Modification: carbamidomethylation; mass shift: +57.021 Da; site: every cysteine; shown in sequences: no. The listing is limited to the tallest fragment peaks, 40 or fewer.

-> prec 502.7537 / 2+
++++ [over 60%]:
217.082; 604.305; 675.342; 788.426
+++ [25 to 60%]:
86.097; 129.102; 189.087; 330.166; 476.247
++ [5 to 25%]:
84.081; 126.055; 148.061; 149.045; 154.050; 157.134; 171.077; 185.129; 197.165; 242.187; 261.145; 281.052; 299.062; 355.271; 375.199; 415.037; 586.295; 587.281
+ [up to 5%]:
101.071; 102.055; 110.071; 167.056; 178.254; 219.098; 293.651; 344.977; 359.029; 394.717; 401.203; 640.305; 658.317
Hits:
- SELAQTRAE [high]
Modified residues: none
Elemental formula: C40H69N13O17
Matched intensity: 78%
Cleavages seen: 7 of 8
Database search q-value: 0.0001
From protein: Keratin, type I cytoskeletal 18 (KRT18, P05783)
Organism: Homo sapiens
Precursor neutral mass: 1003.493 Da
Peak labels:
y1	148.061
y2	219.098
y3	375.199
y4	476.247
y5	604.305
y6	675.342
y7	788.426
y7++	394.717
b2	217.082
b3	330.166
b4	401.203
y5-H2O	586.295
y5-NH3	587.281
y5-H2O++	293.651
y6-NH3	658.317
a2	189.087
LA-CO internal	157.134
LA internal	185.129
immonium L/I	86.097
immonium Q	101.071
immonium E	102.055

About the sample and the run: The sample was taken from Homo sapiens. The study examines how ACAD10 and ACAD11 metabolize 4-hydroxy fatty acids and how ACAD10 is internally cleaved during maturation. This dataset contains proteomic analysis of HA-tagged ACAD10 pulled down from HepG2 cells, used to map the internal cleavage site of ACAD10 by searching with trypsin or GluC (semi-specific) digestion settings. Recorded for this sample: material: cell lysate affinity pull-down; extract: anti-HA pull-down. The peptides come from proteins digested with Glu-C. Which instrument and fragmentation? Orbitrap Fusion Lumos and HCD.